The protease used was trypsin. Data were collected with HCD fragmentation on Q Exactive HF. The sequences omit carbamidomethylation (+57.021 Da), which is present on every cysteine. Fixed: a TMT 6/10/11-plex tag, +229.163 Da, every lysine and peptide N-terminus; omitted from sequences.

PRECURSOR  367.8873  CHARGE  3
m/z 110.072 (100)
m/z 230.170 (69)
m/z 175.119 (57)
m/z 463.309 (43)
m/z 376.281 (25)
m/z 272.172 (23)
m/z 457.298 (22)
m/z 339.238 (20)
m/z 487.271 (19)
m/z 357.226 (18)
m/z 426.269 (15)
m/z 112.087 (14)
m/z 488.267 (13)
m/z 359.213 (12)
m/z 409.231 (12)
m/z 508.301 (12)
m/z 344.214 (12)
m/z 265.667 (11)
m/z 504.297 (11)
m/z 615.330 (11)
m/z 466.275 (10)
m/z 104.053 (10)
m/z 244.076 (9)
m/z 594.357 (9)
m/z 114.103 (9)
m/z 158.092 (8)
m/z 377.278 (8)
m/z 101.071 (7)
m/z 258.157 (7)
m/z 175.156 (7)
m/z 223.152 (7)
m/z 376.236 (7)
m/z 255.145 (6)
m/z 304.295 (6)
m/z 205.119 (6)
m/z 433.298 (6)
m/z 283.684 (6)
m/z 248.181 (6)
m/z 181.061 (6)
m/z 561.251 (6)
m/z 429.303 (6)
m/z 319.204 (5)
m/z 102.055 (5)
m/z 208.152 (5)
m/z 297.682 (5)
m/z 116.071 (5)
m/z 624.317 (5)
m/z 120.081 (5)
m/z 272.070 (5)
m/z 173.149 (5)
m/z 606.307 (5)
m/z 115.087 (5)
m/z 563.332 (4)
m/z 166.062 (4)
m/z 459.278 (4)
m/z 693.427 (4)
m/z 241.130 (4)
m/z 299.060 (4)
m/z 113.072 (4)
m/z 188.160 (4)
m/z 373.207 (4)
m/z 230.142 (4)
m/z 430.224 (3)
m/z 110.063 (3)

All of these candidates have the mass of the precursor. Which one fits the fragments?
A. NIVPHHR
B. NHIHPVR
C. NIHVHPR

Answer: C (NIHVHPR). b and y ions matched: 3 for A, 5 for B and 10 for C.

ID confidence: 0.99
Assigned peaks: Imm-H at 110.072; Imm-R-NH3 at 112.087; y1-NH3 at 158.092; y1 at 175.119; y3 2+ at 205.119; cleaved tag at 230.170; y2-NH3 at 255.145; y2 at 272.172; b3 2+ at 297.682; b1 at 344.214; y3 at 409.231; a2 at 429.303; b2 at 457.298; y4 at 508.301; b3 at 594.357; b4 at 693.427